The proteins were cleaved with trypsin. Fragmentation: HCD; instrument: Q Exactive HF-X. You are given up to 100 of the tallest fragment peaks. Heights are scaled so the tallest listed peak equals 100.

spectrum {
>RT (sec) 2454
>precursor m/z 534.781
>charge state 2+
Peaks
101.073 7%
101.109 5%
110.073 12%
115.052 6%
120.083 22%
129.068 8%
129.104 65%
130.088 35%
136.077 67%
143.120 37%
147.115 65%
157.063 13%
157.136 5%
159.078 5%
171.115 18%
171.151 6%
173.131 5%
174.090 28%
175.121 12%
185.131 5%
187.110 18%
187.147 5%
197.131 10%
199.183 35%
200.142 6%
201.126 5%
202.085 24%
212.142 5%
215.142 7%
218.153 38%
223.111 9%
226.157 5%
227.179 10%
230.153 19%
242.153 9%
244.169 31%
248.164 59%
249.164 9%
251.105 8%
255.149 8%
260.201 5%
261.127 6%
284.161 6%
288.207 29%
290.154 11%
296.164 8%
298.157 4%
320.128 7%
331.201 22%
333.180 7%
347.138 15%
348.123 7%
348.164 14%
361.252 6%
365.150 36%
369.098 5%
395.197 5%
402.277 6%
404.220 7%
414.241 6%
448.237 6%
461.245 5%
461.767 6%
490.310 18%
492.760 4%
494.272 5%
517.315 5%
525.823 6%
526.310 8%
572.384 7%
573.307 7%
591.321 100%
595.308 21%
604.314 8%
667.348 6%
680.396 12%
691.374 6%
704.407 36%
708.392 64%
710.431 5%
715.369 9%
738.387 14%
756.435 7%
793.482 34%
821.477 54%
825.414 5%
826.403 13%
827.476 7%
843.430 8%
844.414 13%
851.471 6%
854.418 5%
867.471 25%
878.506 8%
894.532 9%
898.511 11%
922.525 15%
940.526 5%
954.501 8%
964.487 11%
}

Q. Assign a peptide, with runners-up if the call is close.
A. NSYLPYSPK - 99%

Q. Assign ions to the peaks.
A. 591.321: y5; 136.077: immonium Y; 129.104: y1-H2O; 147.115: y1; 365.150: b3; 704.407: y6; 130.088: y1-NH3; 244.169: y2; 174.090: a2; 867.471: y7; 202.085: b2; 331.201: y3; 347.138: b3-H2O; 296.164: y5++; 954.501: y8; 573.307: y5-H2O; 348.123: b3-NH3; 101.109: immonium K; 494.272: y4; 461.245: int(SYLP); 226.157: y2-H2O

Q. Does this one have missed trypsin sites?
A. There are none.

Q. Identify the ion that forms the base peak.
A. Ion y5 is the peak at m/z 591.321: the last 5 residues (PYSPK), charge 1+.